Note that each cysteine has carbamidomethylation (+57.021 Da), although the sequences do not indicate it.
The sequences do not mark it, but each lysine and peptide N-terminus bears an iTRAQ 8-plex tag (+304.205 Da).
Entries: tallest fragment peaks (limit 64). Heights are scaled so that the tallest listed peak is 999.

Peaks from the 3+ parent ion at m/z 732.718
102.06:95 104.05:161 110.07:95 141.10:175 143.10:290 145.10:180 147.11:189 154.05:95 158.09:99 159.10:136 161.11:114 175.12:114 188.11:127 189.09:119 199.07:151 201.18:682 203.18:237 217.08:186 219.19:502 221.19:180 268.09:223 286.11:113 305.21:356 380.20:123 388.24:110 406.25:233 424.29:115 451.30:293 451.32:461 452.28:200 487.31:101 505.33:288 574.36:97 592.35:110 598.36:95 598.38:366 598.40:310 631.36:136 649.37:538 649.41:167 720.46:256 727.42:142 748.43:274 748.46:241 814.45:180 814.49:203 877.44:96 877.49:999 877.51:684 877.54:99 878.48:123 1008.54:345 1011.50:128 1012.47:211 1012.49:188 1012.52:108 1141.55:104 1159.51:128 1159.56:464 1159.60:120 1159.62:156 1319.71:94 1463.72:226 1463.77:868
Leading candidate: TVSGVEMASSESEFK
Match probability: 0.99
Next best: none in contention
Modifications: only the fixed ones | Formula: C80[13C]14H154N22[15N]2O33S | Monoisotopic mass: 2195.1241 Da | Source protein: Uncharacterized protein (Ahy_B09g099951, A0A444XVD7) | Protein positions: 583-597 | Taxon: Arachis hypogaea | Order not shown by the fragments: A8-E11
Marked peaks:
104.05,M immonium
305.21,intact tag
406.25,b1
451.32,y1
487.31,b2-H2O
505.33,b2
574.36,b3-H2O
592.35,b3
598.38,y2
631.36,b4-H2O
649.37,b4
727.42,y3
748.46,b5
814.45,y4
877.49,b6
1008.54,b7
1012.52,y6-H2O

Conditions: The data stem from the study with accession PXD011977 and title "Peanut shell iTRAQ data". Organism: Arachis hypogaea. Experimental condition: run type: fraction series; material: shell; extract: high-pH reversed-phase peptide fraction; itraq channels: mixed treatment conditions. Enzymatic digestion was performed using trypsin. Instrument: TripleTOF 5600.